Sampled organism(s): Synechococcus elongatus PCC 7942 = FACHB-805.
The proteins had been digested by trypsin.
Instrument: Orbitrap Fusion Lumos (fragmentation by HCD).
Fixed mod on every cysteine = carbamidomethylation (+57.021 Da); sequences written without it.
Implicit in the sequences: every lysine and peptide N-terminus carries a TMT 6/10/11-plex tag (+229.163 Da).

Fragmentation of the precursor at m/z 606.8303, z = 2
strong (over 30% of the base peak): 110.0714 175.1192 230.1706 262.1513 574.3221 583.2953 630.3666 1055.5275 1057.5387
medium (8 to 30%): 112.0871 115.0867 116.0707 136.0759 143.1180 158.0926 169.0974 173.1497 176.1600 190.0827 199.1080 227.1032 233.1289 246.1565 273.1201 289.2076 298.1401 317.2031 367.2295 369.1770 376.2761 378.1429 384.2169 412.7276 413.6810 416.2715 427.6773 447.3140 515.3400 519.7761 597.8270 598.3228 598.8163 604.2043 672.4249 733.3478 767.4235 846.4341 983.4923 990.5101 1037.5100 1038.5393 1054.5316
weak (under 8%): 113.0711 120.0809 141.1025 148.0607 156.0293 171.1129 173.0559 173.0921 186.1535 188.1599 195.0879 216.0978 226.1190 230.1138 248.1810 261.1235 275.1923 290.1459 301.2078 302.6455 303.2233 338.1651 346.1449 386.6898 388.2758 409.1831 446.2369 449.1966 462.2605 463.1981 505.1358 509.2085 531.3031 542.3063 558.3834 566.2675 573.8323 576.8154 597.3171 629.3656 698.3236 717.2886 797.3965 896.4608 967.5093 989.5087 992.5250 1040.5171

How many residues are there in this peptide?
It has 9 residues.

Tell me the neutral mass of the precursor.
A neutral mass of 1211.646 Da follows from (m/z − 1.00728) × 2.

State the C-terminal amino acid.
It is arginine (R).

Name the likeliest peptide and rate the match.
{"SVVDHGVDR": 0.99}

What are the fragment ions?
110.0714 is immonium H, 112.0871 is immonium R-NH3, 158.0926 is y1-NH3, 175.1192 is y1, 230.1706 is cleaved tag, 273.1201 is y2-NH3, 289.2076 is a1, 290.1459 is y2, 317.2031 is b1, 384.2169 is b5++, 388.2758 is a2, 409.1831 is int. VDHG, 412.7276 is b6++, 416.2715 is b2, 446.2369 is y4, 462.2605 is b7++, 515.3400 is b3, 519.7761 is b8++, 566.2675 is y5-NH3, 583.2953 is y5, 597.8270 is prec-H2O++, 598.3228 is prec-NH3++, 598.8163 is prec-NH3++ iso1, 630.3666 is b4, 698.3236 is y6, 767.4235 is b5, 797.3965 is y7, 896.4608 is y8, 1038.5393 is b8